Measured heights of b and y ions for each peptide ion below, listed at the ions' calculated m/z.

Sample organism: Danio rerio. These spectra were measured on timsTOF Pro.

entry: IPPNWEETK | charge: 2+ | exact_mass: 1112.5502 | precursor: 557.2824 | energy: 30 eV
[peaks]
248.160 [0.48] <y(2)>
377.203 [0.29] <y(3)>
506.246 [0.42] <y(4)>
692.325 [0.45] <y(5)>
806.368 [0.25] <y(6)>
866.404 [0.09] <b(7)>
903.421 [1.00] <y(7)>
967.452 [0.12] <b(8)>
1000.473 [0.21] <y(8)>

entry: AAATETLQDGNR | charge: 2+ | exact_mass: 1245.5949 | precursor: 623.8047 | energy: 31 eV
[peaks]
214.119 [0.13] <b(3)>
289.162 [0.15] <y(2)>
315.166 [0.32] <b(4)>
346.183 [1.00] <y(3)>
444.209 [0.16] <b(5)>
461.210 [0.31] <y(4)>
545.257 [0.39] <b(6)>
589.269 [0.14] <y(5)>
658.341 [0.26] <b(7)>
702.353 [0.16] <y(6)>
786.399 [0.20] <b(8)>
803.401 [0.47] <y(7)>
932.443 [0.15] <y(8)>
1033.491 [0.17] <y(9)>
1104.528 [0.21] <y(10)>
1175.565 [0.05] <y(11)>

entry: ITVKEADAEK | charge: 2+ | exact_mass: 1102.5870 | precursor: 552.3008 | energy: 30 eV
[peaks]
276.155 [0.54] <y(2)>
347.193 [0.59] <y(3)>
462.219 [0.45] <y(4)>
533.257 [1.00] <y(5)>
571.345 [0.62] <b(5)>
642.382 [0.14] <b(6)>
662.299 [0.74] <y(6)>
757.409 [0.14] <b(7)>
790.394 [0.55] <y(7)>
828.446 [0.32] <b(8)>
889.463 [0.29] <y(8)>
957.489 [0.36] <b(9)>
990.510 [0.26] <y(9)>

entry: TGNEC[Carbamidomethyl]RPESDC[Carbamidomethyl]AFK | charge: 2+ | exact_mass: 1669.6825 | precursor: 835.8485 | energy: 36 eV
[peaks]
294.181 [0.47] <y(2)>
365.218 [1.00] <y(3)>
402.162 [0.90] <b(4)>
525.249 [0.65] <y(4)>
718.294 [0.96] <b(6)>
1146.448 [0.59] <b(10)>

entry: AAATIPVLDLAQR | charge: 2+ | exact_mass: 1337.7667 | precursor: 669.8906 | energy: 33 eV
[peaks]
315.166 [0.57] <b(4)>
374.215 [0.51] <y(3)>
428.250 [0.61] <b(5)>
487.299 [0.23] <y(4)>
602.326 [0.24] <y(5)>
715.410 [0.56] <y(6)>
814.478 [0.68] <y(7)>
911.531 [1.00] <y(8)>
1024.615 [0.14] <y(9)>

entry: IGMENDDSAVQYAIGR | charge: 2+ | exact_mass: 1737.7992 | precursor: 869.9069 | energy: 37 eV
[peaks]
232.140 [0.56] <y(2)>
302.153 [0.11] <b(3)>
345.224 [0.32] <y(3)>
416.262 [0.86] <y(4)>
431.196 [0.30] <b(4)>
545.239 [0.34] <b(5)>
579.325 [0.50] <y(5)>
660.266 [0.33] <b(6)>
707.383 [1.00] <y(6)>
775.293 [0.32] <b(7)>
806.452 [0.21] <y(7)>
862.325 [0.13] <b(8)>
877.489 [0.25] <y(8)>
933.362 [0.17] <b(9)>
964.521 [0.26] <y(9)>
1032.430 [0.05] <b(10)>
1079.548 [0.12] <y(10)>
1194.575 [0.25] <y(11)>
1308.618 [0.17] <y(12)>
1394.589 [0.05] <b(13)>
1507.673 [0.05] <b(14)>

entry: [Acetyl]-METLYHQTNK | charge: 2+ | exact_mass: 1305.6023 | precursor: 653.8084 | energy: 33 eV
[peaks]
261.156 [0.93] <y(2)>
303.101 [0.48] <b(2)>
362.203 [0.48] <y(3)>
404.149 [0.99] <b(3)>
490.262 [0.67] <y(4)>
517.233 [0.48] <b(4)>
627.321 [0.93] <y(5)>
680.296 [0.33] <b(5)>
790.384 [1.00] <y(6)>
817.355 [0.11] <b(6)>
903.468 [0.51] <y(7)>
1004.516 [0.33] <y(8)>
1133.559 [0.11] <y(9)>

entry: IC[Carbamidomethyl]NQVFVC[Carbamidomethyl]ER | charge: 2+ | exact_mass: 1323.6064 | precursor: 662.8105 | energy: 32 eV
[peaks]
274.122 [0.48] <b(2)>
388.165 [0.09] <b(3)>
464.192 [0.52] <y(3)>
516.224 [0.74] <b(4)>
563.261 [0.60] <y(4)>
615.292 [0.38] <b(5)>
710.329 [1.00] <y(5)>
762.360 [0.09] <b(6)>
809.397 [0.63] <y(6)>
861.429 [0.34] <b(7)>
937.456 [0.11] <y(7)>
1051.499 [0.67] <y(8)>
1211.530 [0.10] <y(9)>

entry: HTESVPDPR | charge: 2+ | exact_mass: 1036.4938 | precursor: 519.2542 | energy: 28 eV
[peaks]
239.114 [0.33] <b(2)>
272.172 [1.00] <y(2)>
368.156 [0.27] <b(3)>
455.188 [0.21] <b(4)>
484.251 [0.43] <y(4)>
554.257 [0.19] <b(5)>
583.320 [0.36] <y(5)>
651.310 [0.36] <b(6)>
670.352 [0.21] <y(6)>
766.337 [0.50] <b(7)>
799.394 [0.37] <y(7)>
900.442 [0.09] <y(8)>

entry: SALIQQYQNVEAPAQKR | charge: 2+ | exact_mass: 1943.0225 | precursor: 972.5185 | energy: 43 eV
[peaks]
272.160 [0.92] <b(3)>
303.214 [0.74] <y(2)>
385.245 [0.30] <b(4)>
431.272 [0.33] <y(3)>
502.310 [1.00] <y(4)>
513.303 [0.53] <b(5)>
599.362 [0.82] <y(5)>
641.362 [0.88] <b(6)>
670.399 [0.27] <y(6)>
799.442 [0.76] <y(7)>
804.425 [0.50] <b(7)>
898.510 [0.86] <y(8)>
932.484 [0.17] <b(8)>
1012.553 [0.45] <y(9)>
1140.612 [0.39] <y(10)>
1145.595 [0.21] <b(10)>
1274.638 [0.41] <b(11)>
1303.675 [0.36] <y(11)>
1431.734 [0.17] <y(12)>
1559.792 [0.79] <y(13)>

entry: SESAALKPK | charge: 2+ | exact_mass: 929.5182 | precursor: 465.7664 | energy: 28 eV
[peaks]
244.166 [1.00] <y(2)>
304.114 [0.30] <b(3)>
372.261 [0.64] <y(3)>
375.151 [0.29] <b(4)>
446.188 [0.24] <b(5)>
485.345 [0.29] <y(4)>
556.382 [0.32] <y(5)>
559.272 [0.16] <b(6)>
627.419 [0.53] <y(6)>
687.367 [0.16] <b(7)>
714.451 [0.15] <y(7)>
843.493 [0.07] <y(8)>

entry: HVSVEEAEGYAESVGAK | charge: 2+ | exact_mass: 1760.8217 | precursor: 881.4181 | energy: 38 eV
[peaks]
237.135 [0.26] <b(2)>
275.171 [0.63] <y(3)>
324.167 [0.44] <b(3)>
423.235 [0.30] <b(4)>
552.278 [0.19] <b(5)>
590.314 [0.08] <y(6)>
681.320 [0.50] <b(6)>
881.400 [0.60] <b(8)>
881.436 [1.00] <y(9)>
1210.559 [0.16] <y(12)>

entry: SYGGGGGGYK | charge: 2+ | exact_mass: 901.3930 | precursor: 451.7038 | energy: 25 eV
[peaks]
308.124 [0.04] <b(3)>
310.176 [0.11] <y(2)>
367.198 [0.06] <y(3)>
424.219 [0.20] <y(4)>
479.188 [0.07] <b(6)>
481.241 [0.11] <y(5)>
536.210 [0.03] <b(7)>
538.262 [0.15] <y(6)>
595.283 [0.19] <y(7)>
652.305 [1.00] <y(8)>
815.368 [0.04] <y(9)>

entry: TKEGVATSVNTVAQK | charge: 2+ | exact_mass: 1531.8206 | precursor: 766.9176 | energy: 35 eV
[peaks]
230.150 [0.33] <b(2)>
275.171 [0.38] <y(2)>
346.208 [0.30] <y(3)>
359.193 [1.00] <b(3)>
416.214 [0.15] <b(4)>
515.282 [0.85] <b(5)>
546.325 [0.28] <y(5)>
586.320 [0.33] <b(6)>
660.367 [0.35] <y(6)>
687.367 [0.56] <b(7)>
759.436 [0.28] <y(7)>
774.399 [0.30] <b(8)>
846.468 [0.35] <y(8)>
873.468 [0.12] <b(9)>
947.516 [0.40] <y(9)>
987.511 [0.22] <b(10)>
1018.553 [0.35] <y(10)>
1117.621 [0.13] <y(11)>
1174.643 [0.20] <y(12)>
1258.664 [0.23] <b(13)>
1303.685 [0.20] <y(13)>